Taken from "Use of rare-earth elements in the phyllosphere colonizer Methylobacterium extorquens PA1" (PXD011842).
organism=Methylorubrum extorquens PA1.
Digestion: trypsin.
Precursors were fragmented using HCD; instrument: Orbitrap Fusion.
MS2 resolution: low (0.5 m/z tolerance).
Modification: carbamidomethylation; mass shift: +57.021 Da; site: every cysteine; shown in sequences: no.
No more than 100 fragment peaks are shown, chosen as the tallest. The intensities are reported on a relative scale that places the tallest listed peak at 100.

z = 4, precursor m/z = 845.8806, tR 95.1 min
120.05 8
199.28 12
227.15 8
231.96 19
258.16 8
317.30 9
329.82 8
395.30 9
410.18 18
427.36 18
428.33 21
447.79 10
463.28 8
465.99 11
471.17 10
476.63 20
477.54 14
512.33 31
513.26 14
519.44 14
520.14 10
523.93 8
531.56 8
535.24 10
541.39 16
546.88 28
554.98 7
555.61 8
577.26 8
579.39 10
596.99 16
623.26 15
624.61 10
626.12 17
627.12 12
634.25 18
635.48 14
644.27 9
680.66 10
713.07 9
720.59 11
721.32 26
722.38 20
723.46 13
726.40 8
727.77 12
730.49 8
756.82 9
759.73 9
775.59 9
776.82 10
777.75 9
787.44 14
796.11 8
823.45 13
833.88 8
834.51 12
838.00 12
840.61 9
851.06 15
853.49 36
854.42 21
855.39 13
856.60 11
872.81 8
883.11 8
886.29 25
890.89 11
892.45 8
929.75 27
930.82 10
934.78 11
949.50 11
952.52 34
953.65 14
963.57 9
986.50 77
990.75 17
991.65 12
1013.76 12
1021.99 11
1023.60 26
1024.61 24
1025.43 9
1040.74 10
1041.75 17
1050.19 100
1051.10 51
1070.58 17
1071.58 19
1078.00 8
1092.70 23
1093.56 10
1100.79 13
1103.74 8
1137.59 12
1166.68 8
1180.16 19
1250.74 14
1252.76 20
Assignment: DAHPMAVMVACVGALSAFYHDSTDISDESQR 99%
Formula: C142H218N40O50S3
Theoretical neutral mass: 3379.4908 Da
Precursor mass error: +0.7 ppm
Matched intensity: 30%
Bonds covered: 14 of 30
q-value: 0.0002
Source protein: Citrate synthase (gltA, A0A1S1NWJ6)
Residues: 128-158
Measured neutral mass: 3379.493 Da
Stretches of unproven order: D1-A6, V7-M8, C11-V12, G13-L15, A17-H20, S22-T23, E28-R31
Fragment annotation: 519.44 is y4, 634.25 is y5, 721.32 is y6, 834.51 is y7, 949.50 is y8, 1137.59 is y10, 1252.76 is y11, 886.29 is y15++, 929.75 is y16++, 1050.19 is y19++, 623.26 is b6, 853.49 is b8, 427.36 is b8++, 952.52 is b9, 1023.60 is b10, 512.33 is b10++, 120.05 is imm(F), 854.42 is b8 iso1, 953.65 is b9 iso1